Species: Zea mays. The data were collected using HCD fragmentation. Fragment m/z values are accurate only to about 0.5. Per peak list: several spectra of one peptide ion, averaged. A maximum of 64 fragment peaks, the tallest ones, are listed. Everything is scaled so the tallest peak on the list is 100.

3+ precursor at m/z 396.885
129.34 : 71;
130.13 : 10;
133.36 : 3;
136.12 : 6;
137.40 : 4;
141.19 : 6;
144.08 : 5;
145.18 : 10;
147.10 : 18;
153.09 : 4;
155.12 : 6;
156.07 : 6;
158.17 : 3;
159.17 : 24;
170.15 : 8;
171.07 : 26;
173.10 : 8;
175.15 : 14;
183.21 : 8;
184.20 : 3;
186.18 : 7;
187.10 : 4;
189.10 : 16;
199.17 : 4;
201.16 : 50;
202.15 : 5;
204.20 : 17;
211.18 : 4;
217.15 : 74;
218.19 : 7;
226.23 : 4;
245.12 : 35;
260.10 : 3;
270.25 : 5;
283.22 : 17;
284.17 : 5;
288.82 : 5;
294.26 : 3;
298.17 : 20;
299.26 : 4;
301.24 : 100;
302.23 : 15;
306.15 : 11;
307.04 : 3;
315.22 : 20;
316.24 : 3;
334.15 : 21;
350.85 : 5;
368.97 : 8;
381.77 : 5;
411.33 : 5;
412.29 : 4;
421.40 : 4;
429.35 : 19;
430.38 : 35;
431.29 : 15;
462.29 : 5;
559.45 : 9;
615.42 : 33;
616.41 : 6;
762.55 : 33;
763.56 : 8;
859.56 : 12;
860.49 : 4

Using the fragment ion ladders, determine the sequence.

With a charge of 3+, the precursor at m/z 396.885 amounts to 1187.633 Da as a neutral molecule.

Here is the y series, read from the C-terminus and starting from water plus a proton (19.018):
y1 147.10: +128.08 = K/Q
y2 204.20: +57.10 = G
y3 301.24: +97.04 = P
y4 429.35: +128.11 = K/Q
y5 615.42: +186.07 = W
y6 762.55: +147.13 = F
y7 859.56: +97.01 = P
MH+ minus the last y ion: 329.08 = a stretch of undetermined residues

Reading, N- to C-terminus: [329.08 Da]PFW(K/Q)PG(K/Q) (unresolved stretches are given as masses).

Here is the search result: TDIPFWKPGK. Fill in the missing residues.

329.08 = TDI (calculated 329.159)
Peptide mass: 1187.634 Da (calculated).

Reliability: very high, 99%
Labelled peaks:
147.10  y1
159.17  imm(W)
186.18  y2-H2O
189.10  a2
199.17  b2-H2O
204.20  y2
217.15  b2
283.22  y3-H2O
301.24  y3
381.77  y6²⁺
411.33  y4-H2O
429.35  y4
430.38  y7²⁺
615.42  y5
616.41  y5 iso1
762.55  y6
763.56  y6 iso1
859.56  y7
860.49  y7 iso1